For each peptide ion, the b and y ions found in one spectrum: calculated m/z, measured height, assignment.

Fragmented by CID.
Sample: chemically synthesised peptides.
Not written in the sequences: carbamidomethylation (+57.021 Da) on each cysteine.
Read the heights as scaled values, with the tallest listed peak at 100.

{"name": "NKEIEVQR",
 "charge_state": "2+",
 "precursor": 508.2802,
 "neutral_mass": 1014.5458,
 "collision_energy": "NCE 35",
 "Mz": [175.119, 243.145, 303.178, 357.195, 372.188, 387.211, 402.246, 421.224, 451.259, 485.272, 531.289, 614.314, 644.373, 713.383, 773.415, 841.441],
 "intensity": [18, 30, 9, 3, 24, 9, 21, 9, 100, 33, 36, 12, 73, 6, 85, 15],
 "annotation": ["y1", "b2", "y2", "b6(2+)", "b3", "y6(2+)", "y3", "b7(2+)", "y7(2+)", "b4", "y4", "b5", "y5", "b6", "y6", "b7"]}

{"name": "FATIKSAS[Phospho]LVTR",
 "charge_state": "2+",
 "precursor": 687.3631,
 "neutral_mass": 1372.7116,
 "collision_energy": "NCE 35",
 "Mz": [219.113, 276.167, 320.160, 324.689, 360.208, 363.681, 375.235, 407.197, 433.245, 443.707, 471.244, 488.319, 500.249, 527.786, 561.340, 578.310, 600.307, 648.372, 655.317, 719.409, 726.355, 813.387, 886.407, 941.482, 999.491, 1054.566, 1098.559, 1155.613, 1199.607, 1226.650],
 "intensity": [8, 30, 55, 1, 3, 3, 28, 3, 26, 3, 14, 44, 2, 14, 26, 70, 6, 64, 100, 19, 8, 70, 3, 47, 6, 8, 20, 5, 7, 4],
 "annotation": ["b2", "y2", "b3", "b6(2+)", "b7(2+)", "y6(2+)", "y3", "y7(2+)", "b4", "b8(2+)", "y8(2+)", "y4", "b9(2+)", "y9(2+)", "b5", "y10(2+)", "b11(2+)", "b6", "y5", "b7", "y6", "y7", "b8", "y8", "b9", "y9", "b10", "y10", "b11", "y11"]}

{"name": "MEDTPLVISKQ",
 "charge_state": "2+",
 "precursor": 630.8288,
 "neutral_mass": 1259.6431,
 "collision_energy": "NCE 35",
 "Mz": [261.090, 275.171, 344.224, 362.203, 376.117, 392.750, 443.274, 475.287, 477.165, 500.787, 557.794, 565.309, 574.356, 687.440, 784.493, 786.370, 885.540, 899.454, 986.486, 1000.567, 1114.581, 1129.610],
 "intensity": [22, 14, 2, 83, 21, 3, 2, 90, 52, 3, 9, 4, 29, 23, 100, 58, 23, 74, 19, 65, 39, 8],
 "annotation": ["b2", "y2", "y6(2+)", "y3", "b3", "y7(2+)", "y8(2+)", "y4", "b4", "y9(2+)", "b10(2+)", "y10(2+)", "y5", "y6", "y7", "b7", "y8", "b8", "b9", "y9", "b10", "y10"]}

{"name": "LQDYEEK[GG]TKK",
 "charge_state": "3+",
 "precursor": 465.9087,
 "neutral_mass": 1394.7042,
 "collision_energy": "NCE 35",
 "Mz": [242.150, 309.700, 357.177, 374.222, 438.743, 520.240, 577.788, 625.307, 641.817],
 "intensity": [10, 3, 3, 3, 3, 12, 100, 2, 45],
 "annotation": ["b2", "y4(2+)", "b3", "y5(2+)", "y6(2+)", "b4", "y8(2+)", "b9(2+)", "y9(2+)"]}

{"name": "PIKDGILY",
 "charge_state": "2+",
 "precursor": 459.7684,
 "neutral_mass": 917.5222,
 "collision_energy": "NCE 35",
 "Mz": [182.081, 211.144, 295.165, 312.689, 339.239, 354.700, 369.231, 580.298, 624.372, 708.393, 737.456, 821.477],
 "intensity": [89, 18, 43, 11, 75, 7, 79, 4, 54, 79, 100, 18],
 "annotation": ["y1", "b2", "y2", "b6(2+)", "b3", "y6(2+)", "b7(2+)", "y5", "b6", "y6", "b7", "y7"]}

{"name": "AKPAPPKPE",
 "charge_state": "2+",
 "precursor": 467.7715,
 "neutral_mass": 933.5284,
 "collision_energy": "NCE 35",
 "Mz": [200.139, 245.113, 284.160, 368.229, 567.314, 638.351, 690.430, 735.404],
 "intensity": [26, 4, 7, 100, 25, 3, 5, 85],
 "annotation": ["b2", "y2", "y5(2+)", "b4", "y5", "y6", "b7", "y7"]}

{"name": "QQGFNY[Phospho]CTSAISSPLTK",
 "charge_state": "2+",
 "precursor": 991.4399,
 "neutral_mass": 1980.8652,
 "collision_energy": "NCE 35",
 "Mz": [361.245, 452.261, 458.297, 461.214, 545.329, 575.257, 632.361, 704.315, 745.445, 761.336, 816.483, 818.287, 834.871, 863.381, 903.515, 927.411, 978.318, 1004.562, 1079.365, 1164.593, 1166.397, 1237.434, 1350.518, 1407.623, 1437.550, 1521.666, 1524.583, 1668.734, 1725.755],
 "intensity": [2, 1, 43, 1, 22, 3, 100, 4, 61, 4, 28, 11, 10, 16, 38, 23, 7, 20, 5, 38, 2, 9, 16, 21, 4, 23, 5, 3, 11],
 "annotation": ["y3", "y9(2+)", "y4", "b4", "y5", "b5", "y6", "y12(2+)", "y7", "y13(2+)", "y8", "b6", "y14(2+)", "y15(2+)", "y9", "y16(2+)", "b7", "y10", "b8", "y11", "b9", "b10", "b11", "y12", "b12", "y13", "b13", "y14", "y15"]}

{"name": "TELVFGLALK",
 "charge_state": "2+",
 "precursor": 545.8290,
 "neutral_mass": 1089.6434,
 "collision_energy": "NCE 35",
 "Mz": [231.098, 260.197, 331.234, 344.182, 430.784, 443.250, 444.318, 501.340, 590.318, 647.340, 648.408, 747.476, 760.424, 831.461, 860.560, 944.545],
 "intensity": [44, 2, 7, 31, 4, 31, 8, 26, 8, 2, 81, 50, 5, 4, 100, 7],
 "annotation": ["b2", "y2", "y3", "b3", "y8(2+)", "b4", "y4", "y5", "b5", "b6", "y6", "y7", "b7", "b8", "y8", "b9"]}

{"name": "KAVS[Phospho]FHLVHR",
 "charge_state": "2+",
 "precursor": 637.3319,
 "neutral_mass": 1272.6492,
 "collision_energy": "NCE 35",
 "Mz": [200.139, 299.208, 312.178, 331.198, 375.670, 404.732, 411.246, 432.212, 466.206, 481.747, 488.232, 524.330, 550.276, 573.284, 613.275, 661.389, 750.333, 808.458, 863.418, 962.486, 975.456, 1074.524, 1099.545, 1145.562],
 "intensity": [1, 7, 20, 2, 3, 4, 22, 1, 4, 6, 3, 100, 6, 67, 12, 15, 4, 19, 6, 12, 8, 2, 11, 2],
 "annotation": ["b2", "b3", "y2", "y5(2+)", "b6(2+)", "y6(2+)", "y3", "b7(2+)", "b4", "b8(2+)", "y7(2+)", "y4", "b9(2+)", "y9(2+)", "b5", "y5", "b6", "y6", "b7", "b8", "y7", "y8", "b9", "y9"]}

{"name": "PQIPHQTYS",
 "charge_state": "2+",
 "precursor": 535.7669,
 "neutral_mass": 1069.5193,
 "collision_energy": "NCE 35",
 "Mz": [226.119, 269.113, 287.161, 339.203, 351.190, 366.669, 370.161, 401.714, 423.211, 436.255, 483.246, 487.241, 498.219, 573.314, 635.278, 701.373, 732.331, 802.421, 845.415, 965.484, 973.474],
 "intensity": [64, 19, 2, 53, 8, 2, 7, 32, 4, 5, 100, 15, 17, 23, 7, 38, 82, 21, 34, 3, 3],
 "annotation": ["b2", "y2", "b5(2+)", "b3", "b6(2+)", "y6(2+)", "y3", "b7(2+)", "y7(2+)", "b4", "b8(2+)", "y8(2+)", "y4", "b5", "y5", "b6", "y6", "b7", "y7", "b8", "y8"]}

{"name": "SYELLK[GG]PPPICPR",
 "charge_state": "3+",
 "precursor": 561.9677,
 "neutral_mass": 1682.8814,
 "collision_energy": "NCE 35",
 "Mz": [251.103, 321.673, 370.200, 380.145, 418.726, 424.729, 432.202, 473.256, 493.229, 521.782, 539.795, 545.286, 596.337, 606.313, 642.339, 652.879, 717.400, 739.392, 836.445, 848.451],
 "intensity": [4, 2, 7, 3, 100, 4, 2, 2, 5, 2, 29, 2, 6, 11, 8, 9, 12, 5, 9, 24],
 "annotation": ["b2", "y5(2+)", "y6(2+)", "b3", "y7(2+)", "b6(2+)", "y3", "b7(2+)", "b4", "b8(2+)", "y8(2+)", "y4", "y9(2+)", "b5", "y5", "y10(2+)", "y11(2+)", "y6", "y7", "b6"]}

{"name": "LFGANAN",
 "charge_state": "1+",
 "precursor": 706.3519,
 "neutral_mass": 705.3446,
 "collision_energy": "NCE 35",
 "Mz": [261.160, 318.181, 389.218, 446.199, 503.261, 574.298, 593.268],
 "intensity": [5, 15, 11, 42, 38, 100, 8],
 "annotation": ["b2", "b3", "b4", "y5", "b5", "b6", "y6"]}

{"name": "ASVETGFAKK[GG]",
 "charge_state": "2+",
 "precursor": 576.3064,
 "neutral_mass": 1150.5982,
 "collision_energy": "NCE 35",
 "Mz": [258.145, 261.156, 383.216, 387.187, 389.251, 447.738, 460.288, 488.235, 497.272, 540.788, 545.257, 607.356, 664.378, 692.325, 763.362, 765.425, 891.457, 894.468, 993.536],
 "intensity": [4, 26, 2, 15, 29, 5, 44, 43, 37, 10, 11, 34, 98, 9, 11, 100, 11, 46, 5],
 "annotation": ["b3", "y1", "y6(2+)", "b4", "y2", "y7(2+)", "y3", "b5", "y8(2+)", "y9(2+)", "b6", "y4", "y5", "b7", "b8", "y6", "b9", "y7", "y8"]}